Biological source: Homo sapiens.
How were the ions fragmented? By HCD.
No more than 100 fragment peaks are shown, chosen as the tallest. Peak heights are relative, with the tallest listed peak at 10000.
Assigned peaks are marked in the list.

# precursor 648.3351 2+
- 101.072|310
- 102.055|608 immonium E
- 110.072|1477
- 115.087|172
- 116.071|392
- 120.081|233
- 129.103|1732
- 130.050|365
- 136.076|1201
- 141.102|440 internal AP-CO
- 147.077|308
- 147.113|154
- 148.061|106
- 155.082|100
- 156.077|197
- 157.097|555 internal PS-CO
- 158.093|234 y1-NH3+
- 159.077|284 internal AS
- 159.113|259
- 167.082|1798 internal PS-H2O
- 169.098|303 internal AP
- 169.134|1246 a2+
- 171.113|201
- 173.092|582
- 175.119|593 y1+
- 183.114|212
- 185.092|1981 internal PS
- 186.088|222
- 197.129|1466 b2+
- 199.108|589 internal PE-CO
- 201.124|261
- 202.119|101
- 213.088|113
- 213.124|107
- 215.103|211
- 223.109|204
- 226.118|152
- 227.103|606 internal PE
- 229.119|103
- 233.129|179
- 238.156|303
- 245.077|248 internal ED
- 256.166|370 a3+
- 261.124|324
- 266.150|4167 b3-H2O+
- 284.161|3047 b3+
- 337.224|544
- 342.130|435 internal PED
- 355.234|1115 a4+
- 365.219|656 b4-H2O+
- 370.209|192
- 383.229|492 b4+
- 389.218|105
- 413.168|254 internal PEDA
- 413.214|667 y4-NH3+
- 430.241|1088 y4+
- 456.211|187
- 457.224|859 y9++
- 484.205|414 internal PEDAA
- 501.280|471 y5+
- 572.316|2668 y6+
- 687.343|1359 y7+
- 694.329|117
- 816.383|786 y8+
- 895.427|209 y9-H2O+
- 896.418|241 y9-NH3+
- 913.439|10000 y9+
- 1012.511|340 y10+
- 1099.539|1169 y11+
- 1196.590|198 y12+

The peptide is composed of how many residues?
Number of residues: 13.

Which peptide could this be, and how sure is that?
VPSVPEDAAPASR (confidence 0.99)

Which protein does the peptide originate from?
Solute carrier family 12 member 2 (SLC12A2, P55011), residues 39 to 51.

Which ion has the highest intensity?
Identity of m/z 913.439: y9+ - the last 9 residues (PEDAAPASR), charge 1+.

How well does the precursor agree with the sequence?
+3.0 ppm, based on a calculated m/z of 648.3331.